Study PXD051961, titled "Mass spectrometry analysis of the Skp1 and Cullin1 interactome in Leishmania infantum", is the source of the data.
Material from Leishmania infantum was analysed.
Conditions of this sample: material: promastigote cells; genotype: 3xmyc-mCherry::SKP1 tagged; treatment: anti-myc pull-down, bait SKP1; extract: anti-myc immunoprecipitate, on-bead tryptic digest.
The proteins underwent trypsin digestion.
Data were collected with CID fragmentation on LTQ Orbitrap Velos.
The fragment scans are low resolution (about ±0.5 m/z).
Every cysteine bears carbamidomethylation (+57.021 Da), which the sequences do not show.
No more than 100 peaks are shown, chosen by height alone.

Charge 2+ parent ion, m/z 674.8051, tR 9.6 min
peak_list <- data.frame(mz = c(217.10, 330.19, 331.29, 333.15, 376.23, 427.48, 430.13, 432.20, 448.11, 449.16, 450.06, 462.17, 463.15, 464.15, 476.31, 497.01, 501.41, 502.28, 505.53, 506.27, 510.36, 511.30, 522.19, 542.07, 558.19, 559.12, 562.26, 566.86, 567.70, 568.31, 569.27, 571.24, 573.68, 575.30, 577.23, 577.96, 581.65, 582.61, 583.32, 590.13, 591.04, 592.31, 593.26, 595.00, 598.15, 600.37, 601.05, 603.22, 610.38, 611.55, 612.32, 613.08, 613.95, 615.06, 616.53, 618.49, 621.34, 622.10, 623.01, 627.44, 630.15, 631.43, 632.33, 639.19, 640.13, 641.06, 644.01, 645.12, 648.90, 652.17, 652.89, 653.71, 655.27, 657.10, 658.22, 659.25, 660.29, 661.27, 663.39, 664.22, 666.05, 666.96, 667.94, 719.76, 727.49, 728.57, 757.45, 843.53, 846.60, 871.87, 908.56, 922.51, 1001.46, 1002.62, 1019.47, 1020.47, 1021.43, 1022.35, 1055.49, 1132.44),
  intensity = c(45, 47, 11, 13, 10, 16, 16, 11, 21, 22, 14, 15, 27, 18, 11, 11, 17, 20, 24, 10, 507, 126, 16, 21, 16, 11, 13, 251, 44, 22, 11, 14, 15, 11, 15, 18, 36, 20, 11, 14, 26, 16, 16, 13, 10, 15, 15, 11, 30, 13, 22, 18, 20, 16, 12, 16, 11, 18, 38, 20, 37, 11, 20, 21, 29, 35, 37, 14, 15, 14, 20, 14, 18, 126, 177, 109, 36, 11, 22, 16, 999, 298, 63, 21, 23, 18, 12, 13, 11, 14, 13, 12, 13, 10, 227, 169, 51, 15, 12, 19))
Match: SELPSGDASESNR
Conf.: firm
Molecular formula: C52H85N17O25
Calculated monoisotopic mass: 1347.5903 Da
Mass error: +4.0 ppm
Share of listed intensity explained: 52%
Bonds covered: 3 of 12
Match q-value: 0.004
Source protein: Carbamoyl phosphate synthase arginine-specific large chain (LINF_160011200, A0A6L0WXK5)
Species: Leishmania infantum
Measured neutral mass: 1347.596 Da
Order not shown by the fragments: S1-E2, P4-D7, A8-R13
Identified fragments: 217.10 [b2], 330.19 [b3], 510.36 [y10^2+], 566.86 [y11^2+], 658.22 [a7], 663.39 [y6], 666.05 [p-H2O^2+], 1019.47 [y10], 1020.47 [y10 13C]